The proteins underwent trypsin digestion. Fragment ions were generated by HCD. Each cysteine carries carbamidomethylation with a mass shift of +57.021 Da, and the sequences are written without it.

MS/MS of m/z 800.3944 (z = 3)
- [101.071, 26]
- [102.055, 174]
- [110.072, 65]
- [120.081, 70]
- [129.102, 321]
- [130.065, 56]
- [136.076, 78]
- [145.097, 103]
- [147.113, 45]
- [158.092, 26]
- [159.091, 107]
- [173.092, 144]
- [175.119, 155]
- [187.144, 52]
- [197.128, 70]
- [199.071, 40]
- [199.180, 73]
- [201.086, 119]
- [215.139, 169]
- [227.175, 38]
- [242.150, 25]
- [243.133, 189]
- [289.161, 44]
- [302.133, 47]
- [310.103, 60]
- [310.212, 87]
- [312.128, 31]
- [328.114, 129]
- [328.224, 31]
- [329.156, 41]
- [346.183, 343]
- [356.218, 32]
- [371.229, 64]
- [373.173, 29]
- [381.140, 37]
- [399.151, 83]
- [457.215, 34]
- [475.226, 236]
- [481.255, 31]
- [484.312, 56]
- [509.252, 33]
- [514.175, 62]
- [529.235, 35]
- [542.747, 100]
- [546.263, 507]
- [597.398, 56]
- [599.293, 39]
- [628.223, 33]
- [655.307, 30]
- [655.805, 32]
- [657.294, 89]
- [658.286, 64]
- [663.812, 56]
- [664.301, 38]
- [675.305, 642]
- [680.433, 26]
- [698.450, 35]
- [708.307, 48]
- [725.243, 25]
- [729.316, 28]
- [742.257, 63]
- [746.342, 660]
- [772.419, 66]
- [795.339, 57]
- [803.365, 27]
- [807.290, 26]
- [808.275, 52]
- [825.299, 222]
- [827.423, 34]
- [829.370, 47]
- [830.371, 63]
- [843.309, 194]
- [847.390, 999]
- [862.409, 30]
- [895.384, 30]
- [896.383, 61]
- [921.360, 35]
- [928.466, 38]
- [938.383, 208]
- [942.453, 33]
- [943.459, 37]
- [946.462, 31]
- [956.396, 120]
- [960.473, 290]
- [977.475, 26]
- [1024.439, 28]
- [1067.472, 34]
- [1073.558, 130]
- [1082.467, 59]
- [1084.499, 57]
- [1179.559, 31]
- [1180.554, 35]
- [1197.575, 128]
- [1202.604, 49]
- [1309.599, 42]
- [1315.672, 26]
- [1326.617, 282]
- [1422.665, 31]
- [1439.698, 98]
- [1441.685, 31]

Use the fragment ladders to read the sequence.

The neutral mass is 2398.161 Da for the 3+ precursor at m/z 800.3944.

For the y series, read from the C-terminus and start from water plus a proton (19.018):
y1 175.119: +156.101 = R
y2 289.161: +114.042 = N
y3 346.183: +57.022 = G
y4 475.226: +129.043 = E
y5 546.263: +71.037 = A
y6 675.305: +129.042 = E
y7 746.342: +71.037 = A
y8 847.390: +101.048 = T
y9 960.473: +113.083 = L/I
y10 1073.558: +113.085 = L/I
y11 1202.604: +129.046 = E
y12 1315.672: +113.068 = L/I
How far from the last y ion to MH+? 1083.50 = a stretch that the mass alone does not identify

In the b series, reading runs from the N-terminus and begins at a proton (1.007):
b(n) 199.071: +198.064 = a stretch that the mass alone does not identify
b(n) 328.114: +129.043 = E
b(n) 399.151: +71.037 = A
b(n) 514.175: +115.024 = D
b(n) 628.223: +114.048 = N
b(n) 742.257: +114.034 = N
b(n) 843.309: +101.052 = T
b(n) 956.396: +113.087 = L/I
b(n) 1084.499: +128.103 = K
b(n) 1197.575: +113.076 = L/I
b(n) 1326.617: +129.042 = E
b(n) 1439.698: +113.081 = L/I

Partial sequence: (198.064 Da)EADNNTLKLELLTAEAEGNR. L stands for leucine or isoleucine, which have the same mass.

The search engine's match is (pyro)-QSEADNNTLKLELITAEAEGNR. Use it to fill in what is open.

The gap of 198.064 is (pyro)-QS, calculated 198.064.
Peptide mass: 2398.161 Da (calculated).

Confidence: confident, 99%
Annotation: 101.071 = immonium Q | 102.055 = immonium E | 145.097 = int. TA-CO | 158.092 = y1-NH3 | 173.092 = int. TA | 175.119 = y1 | 187.144 = int. TL-CO | 197.128 = int. TL-H2O | 199.071 = b2 | 199.180 = int. LI-CO | 201.086 = int. EA | 215.139 = int. TL | 227.175 = int. LI | 243.133 = int. LE | 289.161 = y2 | 302.133 = int. TAE | 310.103 = b3-H2O | 310.212 = int. LIT-H2O | 328.114 = b3 | 328.224 = int. LIT | 329.156 = y3-NH3 | 346.183 = y3 | 356.218 = int. LEL | 371.229 = int. KLE | 373.173 = int. TAEA | 381.140 = b4-H2O | 399.151 = b4 | 457.215 = y4-H2O | 475.226 = y4 | 484.312 = int. LKLE | 514.175 = b5 | 529.235 = y5-NH3 | 542.747 = b10 2+ | 546.263 = y5 | 599.293 = b11 2+ | 628.223 = b6 | 657.294 = y6-H2O | 663.812 = b12 2+ | 675.305 = y6 | 725.243 = b7-NH3 | 729.316 = y7-NH3 | 742.257 = b7 | 746.342 = y7 | 825.299 = b8-H2O | 827.423 = b15 2+ | 830.371 = y8-NH3 | 843.309 = b8 | 847.390 = y8 | 938.383 = b9-H2O | 956.396 = b9 | 960.473 = y9 | 1067.472 = b10-NH3 | 1073.558 = y10 | 1084.499 = b10 | 1179.559 = b11-H2O | 1180.554 = b11-NH3 | 1197.575 = b11 | 1202.604 = y11 | 1309.599 = b12-NH3 | 1315.672 = y12 | 1326.617 = b12 | 1422.665 = b13-NH3 | 1439.698 = b13